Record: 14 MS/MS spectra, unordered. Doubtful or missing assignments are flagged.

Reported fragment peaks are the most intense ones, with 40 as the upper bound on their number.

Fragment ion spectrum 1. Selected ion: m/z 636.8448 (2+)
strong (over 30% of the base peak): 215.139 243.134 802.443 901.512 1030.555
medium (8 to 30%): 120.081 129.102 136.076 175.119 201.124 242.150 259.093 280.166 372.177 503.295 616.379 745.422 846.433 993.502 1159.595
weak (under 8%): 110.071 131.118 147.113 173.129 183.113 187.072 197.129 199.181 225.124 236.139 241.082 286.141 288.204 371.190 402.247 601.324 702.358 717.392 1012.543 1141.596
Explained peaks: 175.119 is y1 | 288.204 is y2 | 402.247 is y3 | 503.295 is y4 | 616.379 is y5 | 745.422 is y6 | 802.443 is y7 | 901.512 is y8 | 1030.555 is y9 | 1159.595 is y10 | 243.134 is b2 | 372.177 is b3 | 1012.543 is y9-H2O | 1141.596 is y10-H2O | 225.124 is b2-H2O | 215.139 is a2 | 187.072 is int(GE) | 241.082 is int(Q[+0.9840]E-H2O) | 259.093 is int(Q[+0.9840]E) | 286.141 is int(EVG)
Candidate: IQ[+0.9840]EVGEITNLR, 99%
Elemental formula: C54H93N15O20
Precursor mass error: +2.3 ppm
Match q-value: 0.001

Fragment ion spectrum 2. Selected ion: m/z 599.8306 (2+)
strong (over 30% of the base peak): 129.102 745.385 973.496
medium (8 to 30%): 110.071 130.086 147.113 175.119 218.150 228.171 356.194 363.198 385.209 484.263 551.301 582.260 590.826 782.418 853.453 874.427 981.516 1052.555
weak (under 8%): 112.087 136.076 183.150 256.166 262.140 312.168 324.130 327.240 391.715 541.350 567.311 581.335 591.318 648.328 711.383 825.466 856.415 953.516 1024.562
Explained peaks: 147.113 is y1 | 218.150 is y2 | 711.383 is b6 | 356.194 is b6²⁺ | 782.418 is b7 | 391.715 is b7²⁺ | 853.453 is b8 | 981.516 is b9 | 1052.555 is b10 | 129.102 is y1-H2O | 130.086 is y1-NH3 | 953.516 is a9 | 1024.562 is a10 | 590.826 is prec-H2O²⁺ | 591.318 is prec-NH3²⁺ | 112.087 is imm. R-NH3
Candidate: [+42.0106]-ARLQEAAAQAK, 35%

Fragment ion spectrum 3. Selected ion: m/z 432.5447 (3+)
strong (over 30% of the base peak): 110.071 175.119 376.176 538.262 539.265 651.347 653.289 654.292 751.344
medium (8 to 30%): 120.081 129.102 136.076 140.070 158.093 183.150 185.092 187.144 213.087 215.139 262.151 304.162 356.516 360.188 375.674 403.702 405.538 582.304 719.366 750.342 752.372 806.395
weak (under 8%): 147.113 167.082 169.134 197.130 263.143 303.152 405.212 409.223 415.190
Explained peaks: 263.143 is y2 | 582.304 is y4 | 719.366 is y5 | 360.188 is y5²⁺ | 806.395 is y6 | 403.702 is y6²⁺ | 213.087 is b2-NH3 | 110.071 is imm. H | 120.081 is imm. F | 136.076 is imm. Y
Candidate: QTM[+15.9949]LSHYRPF, 70%

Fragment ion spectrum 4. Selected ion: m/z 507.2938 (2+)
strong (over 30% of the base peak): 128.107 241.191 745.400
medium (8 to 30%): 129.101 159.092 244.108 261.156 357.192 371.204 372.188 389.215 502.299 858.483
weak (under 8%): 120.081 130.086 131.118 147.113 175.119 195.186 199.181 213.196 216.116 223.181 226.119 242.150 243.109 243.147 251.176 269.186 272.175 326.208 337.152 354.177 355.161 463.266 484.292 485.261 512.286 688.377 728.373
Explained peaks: 147.113 is y1 | 261.156 is y2 | 389.215 is y3 | 502.299 is y4 | 688.377 is y5 | 745.400 is y6 | 858.483 is y7 | 269.186 is b2 | 326.208 is b3 | 512.286 is b4 | 129.101 is y1-H2O | 130.086 is y1-NH3 | 243.147 is y2-H2O | 371.204 is y3-H2O | 372.188 is y3-NH3 | 484.292 is y4-H2O | 728.373 is y6-NH3 | 251.176 is b2-H2O | 128.107 is a1 | 241.191 is a2 | 242.150 is int(IQ) | 243.109 is int(QN) | 244.108 is int(GW) | 357.192 is int(LGW) | 159.092 is imm. W
Candidate: [+42.0106]-LLGWIQNK, 85%
Elemental formula: C48H76N12O12
Precursor mass error: +2.4 ppm
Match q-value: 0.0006

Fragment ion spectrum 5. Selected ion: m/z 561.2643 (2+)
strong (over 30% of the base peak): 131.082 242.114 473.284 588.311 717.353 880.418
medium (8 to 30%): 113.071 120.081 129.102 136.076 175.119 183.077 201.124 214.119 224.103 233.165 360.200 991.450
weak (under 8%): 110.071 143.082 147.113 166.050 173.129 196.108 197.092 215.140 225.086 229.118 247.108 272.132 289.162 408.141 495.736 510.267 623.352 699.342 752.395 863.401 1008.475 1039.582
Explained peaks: 175.119 is y1 | 289.162 is y2 | 360.200 is y3 | 473.284 is y4 | 588.311 is y5 | 717.353 is y6 | 880.418 is y7 | 1008.475 is y8 | 242.114 is b2 | 699.342 is y6-H2O | 991.450 is y8-NH3 | 495.736 is y8-H2O²⁺ | 224.103 is b2-H2O | 225.086 is b2-NH3 | 214.119 is a2 | 201.124 is int(DI-CO) | 229.118 is int(DI) | 408.141 is int(YED) | 136.076 is imm. Y
Candidate: [+42.0106]-AQYEDIANR, 85%
Elemental formula: C47H72N14O18
Precursor mass error: -0.8 ppm
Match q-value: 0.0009

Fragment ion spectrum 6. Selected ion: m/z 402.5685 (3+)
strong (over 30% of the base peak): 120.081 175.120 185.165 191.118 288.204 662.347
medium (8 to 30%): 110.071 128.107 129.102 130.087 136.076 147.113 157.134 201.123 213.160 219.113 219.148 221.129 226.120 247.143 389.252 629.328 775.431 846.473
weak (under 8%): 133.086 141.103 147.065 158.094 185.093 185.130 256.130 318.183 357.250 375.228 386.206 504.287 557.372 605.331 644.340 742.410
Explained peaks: 147.113 is y1 | 389.252 is y3 | 605.331 is y5 | 662.347 is y6 | 775.431 is y7 | 846.473 is y8 | 213.160 is b2 | 129.102 is y1-H2O | 130.087 is y1-NH3 | 644.340 is y6-H2O | 185.165 is a2 | 157.134 is int(AL-CO) | 185.130 is int(AL) | 191.118 is int(FA-CO) | 219.113 is int(FA) | 219.148 is int(VF-CO) | 247.143 is int(VF) | 318.183 is int(VFA) | 120.081 is imm. F
Candidate: LVFALGTDGK[+57.0215]K, 75%

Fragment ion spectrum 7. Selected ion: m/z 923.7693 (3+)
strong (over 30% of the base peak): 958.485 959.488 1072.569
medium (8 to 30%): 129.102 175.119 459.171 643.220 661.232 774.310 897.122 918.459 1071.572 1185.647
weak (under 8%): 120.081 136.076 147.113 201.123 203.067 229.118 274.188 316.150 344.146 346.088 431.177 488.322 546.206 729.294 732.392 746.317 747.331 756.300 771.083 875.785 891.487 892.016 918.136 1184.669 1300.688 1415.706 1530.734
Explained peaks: none
Candidate: unknown

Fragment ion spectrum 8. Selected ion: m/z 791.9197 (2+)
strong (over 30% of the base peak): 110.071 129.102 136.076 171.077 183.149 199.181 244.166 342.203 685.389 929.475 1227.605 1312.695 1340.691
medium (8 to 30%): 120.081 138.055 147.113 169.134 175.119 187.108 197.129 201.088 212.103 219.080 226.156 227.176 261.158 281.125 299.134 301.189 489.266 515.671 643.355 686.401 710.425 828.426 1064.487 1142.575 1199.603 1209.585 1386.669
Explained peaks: 147.113 is y1 | 261.158 is y2 | 489.266 is y4 | 685.389 is y6 | 1142.575 is y10 | 227.176 is b2 | 342.203 is b3 | 129.102 is y1-H2O | 199.181 is a2
Candidate: ILDVN[+0.9840]DNIPVVENK, 55%; or ILDVNDN[+0.9840]IPVVENK, 40%
The doubt is over which residue is modified.

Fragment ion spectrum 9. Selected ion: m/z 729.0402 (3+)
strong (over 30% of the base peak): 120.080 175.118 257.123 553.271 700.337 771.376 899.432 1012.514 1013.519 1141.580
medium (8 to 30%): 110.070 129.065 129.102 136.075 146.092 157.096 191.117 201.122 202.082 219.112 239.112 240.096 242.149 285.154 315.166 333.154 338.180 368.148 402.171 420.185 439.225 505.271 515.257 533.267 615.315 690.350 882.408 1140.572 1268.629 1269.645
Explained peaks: 175.118 is y1 | 338.180 is y2 | 439.225 is y3 | 553.271 is y4 | 700.337 is y5 | 771.376 is y6 | 899.432 is y7 | 1012.514 is y8 | 1140.572 is y9 | 1268.629 is y10 | 219.112 is b2 | 333.154 is b3 | 420.185 is b4 | 533.267 is b5 | 882.408 is y7-NH3 | 402.171 is b4-H2O | 515.257 is b5-H2O | 615.315 is b6-NH3 | 1269.645 is b12-NH3 | 191.117 is a2 | 505.271 is a5 | 129.102 is int(VG-CO) | 157.096 is int(VG) | 201.122 is int(SL) | 202.082 is int(NS) | 242.149 is int(QL) | 257.123 is int(QQ) | 315.166 is int(NSL) | 120.080 is imm. F | 136.075 is imm. Y | 1013.519 is y8+i | 1141.580 is y9+i
Candidate: FANSLVGVQ[+0.9840]QQLQAFNTYR, 70%

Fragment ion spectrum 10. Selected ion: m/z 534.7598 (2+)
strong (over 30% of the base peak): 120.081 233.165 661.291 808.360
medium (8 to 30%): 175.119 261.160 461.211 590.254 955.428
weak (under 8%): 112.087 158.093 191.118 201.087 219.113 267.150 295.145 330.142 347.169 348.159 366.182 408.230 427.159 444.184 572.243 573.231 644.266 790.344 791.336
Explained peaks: 175.119 is y1 | 347.169 is y3 | 461.211 is y4 | 590.254 is y5 | 661.291 is y6 | 808.360 is y7 | 955.428 is y8 | 261.160 is b2 | 408.230 is b3 | 158.093 is y1-NH3 | 330.142 is y3-NH3 | 444.184 is y4-NH3 | 572.243 is y5-H2O | 573.231 is y5-NH3 | 644.266 is y6-NH3 | 790.344 is y7-H2O | 791.336 is y7-NH3 | 233.165 is a2 | 191.118 is int(FA-CO) | 201.087 is int(AE) | 219.113 is int(FA) | 267.150 is int(FF-CO) | 295.145 is int(FF) | 366.182 is int(FFA) | 112.087 is imm. R-NH3 | 120.081 is imm. F
Candidate: LFFAENGDR, 99%
Elemental formula: C48H69N13O15
Precursor mass error: +1.3 ppm
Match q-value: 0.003

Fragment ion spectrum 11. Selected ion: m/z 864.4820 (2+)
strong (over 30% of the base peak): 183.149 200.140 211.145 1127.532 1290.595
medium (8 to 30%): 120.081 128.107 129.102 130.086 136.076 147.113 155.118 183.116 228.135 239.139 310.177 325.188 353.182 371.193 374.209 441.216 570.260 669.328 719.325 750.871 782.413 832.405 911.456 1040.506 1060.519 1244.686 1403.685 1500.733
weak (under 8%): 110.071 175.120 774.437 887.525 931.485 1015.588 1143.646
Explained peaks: 147.113 is y1 | 774.437 is y7 | 887.525 is y8 | 1015.588 is y9 | 1143.646 is y10 | 1244.686 is y11 | 371.193 is b3 | 129.102 is y1-H2O | 130.086 is y1-NH3 | 239.139 is b2-H2O | 353.182 is b3-H2O | 128.107 is a1
Candidate: [+42.0106]-ITNLTQQLEQASIVK, 85%
Elemental formula: C75H130N20O26
Precursor mass error: +1.7 ppm
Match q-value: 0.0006

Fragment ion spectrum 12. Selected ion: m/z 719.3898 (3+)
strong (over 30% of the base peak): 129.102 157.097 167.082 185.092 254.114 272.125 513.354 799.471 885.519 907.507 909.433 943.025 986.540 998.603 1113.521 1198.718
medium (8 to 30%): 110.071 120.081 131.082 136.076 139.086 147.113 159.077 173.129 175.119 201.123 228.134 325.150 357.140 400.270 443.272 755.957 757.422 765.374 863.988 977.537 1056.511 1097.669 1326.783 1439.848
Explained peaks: 147.113 is y1 | 400.270 is y3 | 513.354 is y4 | 757.422 is y6 | 885.519 is y7 | 998.603 is y8 | 1097.669 is y9 | 1198.718 is y10 | 1326.783 is y11 | 755.957 is y13²⁺ | 799.471 is y14²⁺ | 863.988 is y15²⁺ | 907.507 is y16²⁺ | 943.025 is y17²⁺ | 986.540 is y18²⁺ | 185.092 is b2 | 272.125 is b3 | 129.102 is y1-H2O | 977.537 is y18-H2O²⁺ | 167.082 is b2-H2O | 254.114 is b3-H2O | 325.150 is b4-H2O | 157.097 is a2 | 131.082 is int(AS-CO) | 159.077 is int(AS) | 173.129 is int(TV-CO) | 201.123 is int(TV)
Candidate: [+42.0106]-AASASESALQTVIKEDLPRK, 85%
Elemental formula: C92H158N26O33
Precursor mass error: -0.4 ppm
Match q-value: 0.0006

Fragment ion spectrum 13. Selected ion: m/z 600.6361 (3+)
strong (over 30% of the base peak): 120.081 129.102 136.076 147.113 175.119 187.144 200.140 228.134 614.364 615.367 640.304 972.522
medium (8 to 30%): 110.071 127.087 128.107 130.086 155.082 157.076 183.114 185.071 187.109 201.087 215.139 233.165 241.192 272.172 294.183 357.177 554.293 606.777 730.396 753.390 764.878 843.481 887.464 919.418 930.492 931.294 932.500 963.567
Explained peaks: 147.113 is y1 | 294.183 is y2 | 554.293 is y4 | 919.418 is y7 | 640.304 is b5 | 753.390 is b6 | 129.102 is y1-H2O | 130.086 is y1-NH3 | 120.081 is imm. F | 136.076 is imm. Y
Candidate: [+42.0106]-QRPSEIKDYSPYFK, 35%

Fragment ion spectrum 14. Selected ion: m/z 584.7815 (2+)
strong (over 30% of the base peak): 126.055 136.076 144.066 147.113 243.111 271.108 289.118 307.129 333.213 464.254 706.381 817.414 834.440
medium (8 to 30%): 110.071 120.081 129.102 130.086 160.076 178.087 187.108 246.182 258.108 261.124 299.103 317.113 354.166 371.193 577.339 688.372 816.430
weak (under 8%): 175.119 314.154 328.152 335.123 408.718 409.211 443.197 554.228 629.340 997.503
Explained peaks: 147.113 is y1 | 246.182 is y2 | 333.213 is y3 | 464.254 is y4 | 577.339 is y5 | 706.381 is y6 | 834.440 is y7 | 997.503 is y8 | 335.123 is b2 | 129.102 is y1-H2O | 130.086 is y1-NH3 | 688.372 is y6-H2O | 816.430 is y7-H2O | 817.414 is y7-NH3 | 408.718 is y7-H2O²⁺ | 409.211 is y7-NH3²⁺ | 317.113 is b2-H2O | 144.066 is a1 | 307.129 is a2 | 187.108 is int(SV) | 258.108 is int(QE) | 371.193 is int(QEL) | 136.076 is imm. Y
Candidate: [+42.0106]-EYQELMSVK, 85%
Elemental formula: C51H81N11O18S
Precursor mass error: +0.2 ppm
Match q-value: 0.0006

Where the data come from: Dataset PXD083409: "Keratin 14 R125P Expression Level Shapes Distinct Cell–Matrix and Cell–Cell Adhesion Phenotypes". The material is from Homo sapiens. The study asks how the expression level of the dominant keratin 14 R125P mutation, which causes epidermolysis bullosa simplex, reshapes the adhesome and matrisome. Integrin adhesion complexes were isolated from isogenic human keratinocyte lines expressing defined ratios of wild-type and mutant K14 and quantified by label-free spectral-count proteomics. Proteins were cut into peptides with trypsin. Data acquired on Q Exactive HF.